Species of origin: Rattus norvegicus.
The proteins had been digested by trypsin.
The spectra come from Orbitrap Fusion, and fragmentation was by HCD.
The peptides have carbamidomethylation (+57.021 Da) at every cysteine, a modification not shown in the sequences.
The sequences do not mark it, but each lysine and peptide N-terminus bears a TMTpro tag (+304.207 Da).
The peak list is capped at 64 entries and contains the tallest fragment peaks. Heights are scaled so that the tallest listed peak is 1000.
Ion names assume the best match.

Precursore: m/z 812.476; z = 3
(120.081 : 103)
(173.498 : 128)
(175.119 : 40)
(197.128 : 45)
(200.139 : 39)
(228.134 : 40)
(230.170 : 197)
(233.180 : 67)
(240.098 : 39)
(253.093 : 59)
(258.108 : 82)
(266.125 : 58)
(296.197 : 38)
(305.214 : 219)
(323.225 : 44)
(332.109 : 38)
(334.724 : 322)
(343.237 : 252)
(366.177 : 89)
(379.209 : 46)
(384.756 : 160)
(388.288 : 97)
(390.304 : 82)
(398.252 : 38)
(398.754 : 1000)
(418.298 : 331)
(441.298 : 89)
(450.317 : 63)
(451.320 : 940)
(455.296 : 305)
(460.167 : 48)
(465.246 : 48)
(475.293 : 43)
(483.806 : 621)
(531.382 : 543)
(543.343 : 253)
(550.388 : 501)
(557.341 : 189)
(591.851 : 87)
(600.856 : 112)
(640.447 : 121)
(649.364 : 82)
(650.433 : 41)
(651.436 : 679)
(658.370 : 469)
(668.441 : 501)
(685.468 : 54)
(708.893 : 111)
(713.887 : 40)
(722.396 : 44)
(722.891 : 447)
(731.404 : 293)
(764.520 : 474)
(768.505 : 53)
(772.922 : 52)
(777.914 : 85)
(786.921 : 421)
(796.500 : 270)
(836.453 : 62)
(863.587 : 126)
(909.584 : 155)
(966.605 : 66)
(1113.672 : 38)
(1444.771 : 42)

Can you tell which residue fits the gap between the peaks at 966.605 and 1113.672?
The residue matching the gap of 147.067 is phenylalanine (F), residue mass 147.068.

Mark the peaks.
398.75  b4^2
451.32  y1
651.44  y3
483.81  b6^2
531.38  b2
550.39  y2
668.44  b3
764.52  y4
658.37  b9^2
722.89  b10^2
786.92  b11^2
418.30  b1
334.72  b3^2
455.30  b5^2
796.50  b4
305.21  whole tag
557.34  b7^2
909.58  b5
863.59  y5
640.45  a3
600.86  b8^2
120.08  imm(F)
591.85  b8-18^2
777.91  b11-18^2
649.36  b9-18^2
390.30  a1
258.11  internal-EQ
966.61  b6
836.45  b12^2
266.13  internal-HQ
768.51  a4
460.17  internal-SDEQ
379.21  internal-LHQ
475.29  b6-17^2
1444.77  b10
650.43  b3-18
228.13  internal-QV
713.89  b10-18^2
240.10  internal-EQ-18
200.14  internal-QV-28
332.11  internal-SDE
1113.67  b7

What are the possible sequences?
LLHQLGFSDEQVLTVK
How sure: very strong

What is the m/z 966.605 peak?
m/z: 966.605 | Ion: b6 | Description: the first 6 residues (LLHQLG), charge 1+